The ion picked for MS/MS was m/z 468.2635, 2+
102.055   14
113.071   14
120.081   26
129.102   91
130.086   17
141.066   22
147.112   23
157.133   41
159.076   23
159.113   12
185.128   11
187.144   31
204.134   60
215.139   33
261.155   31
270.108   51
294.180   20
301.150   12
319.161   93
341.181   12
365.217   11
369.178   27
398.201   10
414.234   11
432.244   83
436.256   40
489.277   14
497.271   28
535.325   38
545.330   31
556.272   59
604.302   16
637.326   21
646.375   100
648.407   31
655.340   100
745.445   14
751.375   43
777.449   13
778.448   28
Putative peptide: GTELVAAFK
Probability: 0.99
Chemical formula: C43H70N10O13
Monoisotopic mass: 934.5124 Da
Share of listed intensity explained: 31%
Backbone bonds with an ion: 7 of 8
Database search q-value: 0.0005
Residues the ladder does not order: G1-T2
Peak identities:
102.055	E immonium
120.081	F immonium
129.102	y(1)-H2O
130.086	y(1)-NH3
141.066	b(2)-H2O
147.112	y(1)
159.076	b(2)
270.108	b(3)-H2O
294.180	y(2)
365.217	y(3)
436.256	y(4)
535.325	y(5)
648.407	y(6)
777.449	y(7)

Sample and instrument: Taxonomy: Drosophila melanogaster. Sample details: strain: w1118; material: sperm from seminal vesicles; time: 7 days old; medium: cornmeal medium. The digest was prepared with trypsin. For these measurements the instrument was Q Exactive.